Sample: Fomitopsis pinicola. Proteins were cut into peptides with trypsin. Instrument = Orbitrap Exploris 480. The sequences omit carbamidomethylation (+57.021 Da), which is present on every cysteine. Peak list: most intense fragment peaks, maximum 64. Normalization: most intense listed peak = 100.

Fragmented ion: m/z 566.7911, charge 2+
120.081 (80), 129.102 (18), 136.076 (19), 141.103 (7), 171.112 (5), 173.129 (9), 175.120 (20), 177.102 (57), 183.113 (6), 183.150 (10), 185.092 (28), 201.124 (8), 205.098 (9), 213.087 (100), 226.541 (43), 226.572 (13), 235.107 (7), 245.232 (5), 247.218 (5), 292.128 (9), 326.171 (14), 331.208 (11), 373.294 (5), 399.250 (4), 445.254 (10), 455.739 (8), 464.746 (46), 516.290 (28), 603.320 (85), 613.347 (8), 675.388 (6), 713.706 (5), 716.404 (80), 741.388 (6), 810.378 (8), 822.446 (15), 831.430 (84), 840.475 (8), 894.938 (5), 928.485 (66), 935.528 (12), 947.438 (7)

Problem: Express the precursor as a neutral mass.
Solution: The value is 1131.568 Da, the product of (m/z − 1.00728) and 2.

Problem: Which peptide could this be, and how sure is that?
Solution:
* GFPDLSANGVR | 99%

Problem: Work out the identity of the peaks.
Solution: 213.087 internal PD, 603.320 y(6), 831.430 y(8), 716.404 y(7), 120.081 immonium F, 928.485 y(9), 177.102 a(2), 464.746 y(9) 2+, 185.092 internal PD-CO, 516.290 y(5), 175.120 y(1), 326.171 internal PDL, 331.208 y(3), 445.254 y(4), 205.098 b(2), 173.129 internal LS-CO, 455.739 y(9)-H2O 2+, 201.124 internal LS, 183.113 internal LS-H2O

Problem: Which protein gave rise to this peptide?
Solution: tripeptidyl-peptidase II (FOMPIDRAFT_1158787, S8EJ40, Fomitopsis schrenkii), residues 528 to 538.

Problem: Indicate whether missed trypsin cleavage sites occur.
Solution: Count: 0.

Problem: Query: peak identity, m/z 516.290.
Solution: The ion y(5) gives the peak at m/z 516.290; it corresponds to the last 5 residues (ANGVR), charge 1+.